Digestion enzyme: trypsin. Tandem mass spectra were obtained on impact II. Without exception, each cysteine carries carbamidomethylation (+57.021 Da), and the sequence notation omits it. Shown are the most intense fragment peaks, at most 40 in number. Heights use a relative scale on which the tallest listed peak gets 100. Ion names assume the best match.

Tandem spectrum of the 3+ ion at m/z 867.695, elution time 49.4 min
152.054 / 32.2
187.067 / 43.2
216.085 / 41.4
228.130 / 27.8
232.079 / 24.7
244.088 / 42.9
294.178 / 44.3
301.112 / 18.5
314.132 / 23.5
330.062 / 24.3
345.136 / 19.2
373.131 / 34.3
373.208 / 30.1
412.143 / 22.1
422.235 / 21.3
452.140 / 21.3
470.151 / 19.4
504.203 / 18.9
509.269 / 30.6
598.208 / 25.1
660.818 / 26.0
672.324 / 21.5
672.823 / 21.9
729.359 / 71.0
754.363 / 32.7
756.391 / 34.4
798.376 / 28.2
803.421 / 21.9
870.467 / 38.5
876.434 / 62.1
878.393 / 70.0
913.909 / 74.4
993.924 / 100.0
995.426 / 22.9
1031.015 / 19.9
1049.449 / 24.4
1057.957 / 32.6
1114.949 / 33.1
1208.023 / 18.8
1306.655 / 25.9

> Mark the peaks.
- 244.088: b(3)
- 294.178: y(2)
- 301.112: internal GEN
- 373.131: b(4)
- 422.235: y(4)
- 470.151: b(5)-NH3
- 509.269: y(5)
- 598.208: b(6)-NH3
- 672.324: y(6)
- 729.359: y(7)
- 798.376: y(14)²⁺
- 876.434: y(8)
- 878.393: y(15)²⁺
- 913.909: y(16)²⁺
- 993.924: y(17)²⁺
- 1049.449: y(18)-NH3²⁺
- 1057.957: y(18)²⁺
- 1208.023: y(21)²⁺

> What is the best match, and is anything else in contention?
  GEGENQCACSSREPYFGYSGAFK: 0.99

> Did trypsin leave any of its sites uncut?
1 missed, following R12.

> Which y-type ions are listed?
y2, y4, y5, y6, y7, y8, y14, y15, y16, y17, y18 and y21.